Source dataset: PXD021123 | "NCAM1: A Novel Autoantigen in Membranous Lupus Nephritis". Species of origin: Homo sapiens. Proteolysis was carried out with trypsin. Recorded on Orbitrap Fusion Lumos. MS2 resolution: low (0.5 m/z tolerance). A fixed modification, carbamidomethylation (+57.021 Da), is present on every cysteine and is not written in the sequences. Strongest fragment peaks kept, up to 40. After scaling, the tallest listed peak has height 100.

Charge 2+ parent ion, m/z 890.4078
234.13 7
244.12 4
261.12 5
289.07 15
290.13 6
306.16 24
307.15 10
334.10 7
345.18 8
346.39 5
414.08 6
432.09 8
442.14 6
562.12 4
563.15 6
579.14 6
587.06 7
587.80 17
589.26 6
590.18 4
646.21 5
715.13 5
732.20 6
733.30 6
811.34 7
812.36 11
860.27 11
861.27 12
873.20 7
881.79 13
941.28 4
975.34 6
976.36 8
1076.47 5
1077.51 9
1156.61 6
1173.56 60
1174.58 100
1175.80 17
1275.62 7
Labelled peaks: 1173.56 (y10); 306.16 (a2); 860.27 (y7); 345.18 (y3); 432.09 (b3-NH3); 334.10 (b2); 975.34 (y8); 579.14 (a5); 589.26 (b5-H2O); 1156.61 (y10-NH3); 732.20 (y6); 1076.47 (y9)
Hits:
1. WFDGTPTDQSNWGIR (prob. 0.99)
Chemical formula: C80H110N22O25
Matched intensity: 33%
Bond coverage: 7 of 14
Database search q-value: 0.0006
Source protein: Secretory phospholipase A2 receptor (PLA2R1, Q13018)
Residues: 1328-1342